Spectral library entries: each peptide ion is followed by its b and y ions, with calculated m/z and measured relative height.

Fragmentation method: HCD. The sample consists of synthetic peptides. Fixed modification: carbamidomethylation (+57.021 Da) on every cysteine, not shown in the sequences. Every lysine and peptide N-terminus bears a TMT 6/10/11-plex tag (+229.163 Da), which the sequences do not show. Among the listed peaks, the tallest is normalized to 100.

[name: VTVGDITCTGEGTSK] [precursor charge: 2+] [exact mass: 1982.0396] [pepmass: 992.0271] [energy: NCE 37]
# Product m/z	Height (%)	ion
329.2386	62	b1
376.2757	29	y1
430.2863	61	b2
463.3078	27	y2
529.3547	25	b3
564.3555	12	y3
586.3762	12	b4
621.3769	42	y4
701.4031	100	b5
750.4195	9	y5
807.4410	28	y6
814.4872	18	b6
908.4886	20	y7
915.5349	11	b7
1068.5193	17	y8
1075.5656	5	b8
1169.5670	21	y9
1176.6132	3	b9
1233.6346	3	b10
1282.6510	17	y10
1362.6772	7	b11
1397.6780	4	y11
1419.6987	3	b12
1454.6995	15	y12
1520.7463	2	b13
1553.7678	4	y13
1607.7784	1	b14
1654.8156	8	y14
END

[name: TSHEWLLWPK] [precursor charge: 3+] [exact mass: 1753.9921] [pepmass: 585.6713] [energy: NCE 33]
# Product m/z	Height (%)	ion
237.1679	7	y2 2+
278.1581	4	b3 2+
330.2076	2	y3 2+
342.6794	22	b4 2+
376.2757	15	y1
418.2499	1	b2
435.7190	66	b5 2+
473.3285	100	y2
492.2610	66	b6 2+
548.8030	13	b7 2+
555.3088	6	b3
641.8427	1	b8 2+
659.4078	16	y3
684.3514	15	b4
772.4919	7	y4
870.4307	3	b5
885.5759	2	y5
983.5148	4	b6
1096.5989	4	b7
END

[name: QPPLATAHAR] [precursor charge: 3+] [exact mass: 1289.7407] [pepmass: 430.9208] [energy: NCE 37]
# Product m/z	Height (%)	ion
175.1190	12	y1
192.1111	5	y3 2+
227.6297	2	y4 2+
246.1561	6	y2
278.1535	1	y5 2+
358.2288	100	b1
383.2150	7	y3
454.2521	8	y4
455.2816	5	b2
555.2997	13	y5
626.3369	20	y6
665.4184	8	b4
736.4555	2	b5
739.4210	4	y7
836.4737	2	y8
END

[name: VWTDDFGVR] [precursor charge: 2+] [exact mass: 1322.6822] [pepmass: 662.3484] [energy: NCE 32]
# Product m/z	Height (%)	ion
175.1190	22	y1
274.1874	1	y2
329.2386	32	b1
331.2088	3	y3
478.2773	100	y4
515.3179	8	b2
593.3042	30	y5
616.3656	3	b3
708.3311	3	y6
731.3926	28	b4
809.3788	7	y7
846.4195	74	b5
993.4879	6	b6
995.4581	29	y8
1050.5094	20	b7
1149.5778	9	b8
END

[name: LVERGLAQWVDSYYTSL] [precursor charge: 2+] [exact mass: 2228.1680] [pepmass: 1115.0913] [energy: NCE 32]
# Product m/z	Height (%)	ion
219.1339	15	y2
320.1816	5	y3
343.2543	11	b1
442.3227	6	b2
483.2449	4	y4
548.8375	6	b8 2+
571.3653	5	b3
641.8771	14	b9 2+
691.4113	17	b10 2+
727.4664	4	b4
748.9248	100	b11 2+
792.4408	57	b12 2+
873.9725	58	b13 2+
897.5719	5	b6
955.5042	36	b14 2+
968.6090	7	b7
1006.0280	21	b15 2+
1049.5439	9	b16 2+
1096.6676	12	b8
1282.7469	6	b9
1381.8153	4	b10
1496.8423	7	b11
END